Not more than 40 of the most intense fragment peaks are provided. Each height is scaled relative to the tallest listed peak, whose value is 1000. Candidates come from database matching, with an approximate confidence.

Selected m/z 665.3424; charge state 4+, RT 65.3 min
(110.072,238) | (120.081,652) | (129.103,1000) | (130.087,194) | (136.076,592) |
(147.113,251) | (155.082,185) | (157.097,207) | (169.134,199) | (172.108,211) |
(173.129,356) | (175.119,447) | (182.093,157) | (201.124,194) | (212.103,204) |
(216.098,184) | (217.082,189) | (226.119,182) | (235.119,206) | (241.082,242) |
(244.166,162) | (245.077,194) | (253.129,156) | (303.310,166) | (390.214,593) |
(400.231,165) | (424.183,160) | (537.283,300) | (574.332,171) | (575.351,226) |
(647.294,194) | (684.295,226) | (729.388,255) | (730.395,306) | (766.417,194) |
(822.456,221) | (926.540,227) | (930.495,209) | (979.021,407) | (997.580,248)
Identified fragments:
175.12 y1
575.35 y5
822.46 y14(2+)
930.50 y16(2+)
979.02 y17(2+)
182.09 b2-18
253.13 b3-18
684.30 b7-18
172.11 a2
Best hit: QAASSQEPSELEELRGKNESLTVR (60%)

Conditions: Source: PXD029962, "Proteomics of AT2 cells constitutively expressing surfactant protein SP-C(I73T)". The sample analysed here came from Mus musculus. Proteins were cut into peptides with trypsin. Acquisition details: instrument Q Exactive HF, fragmentation HCD.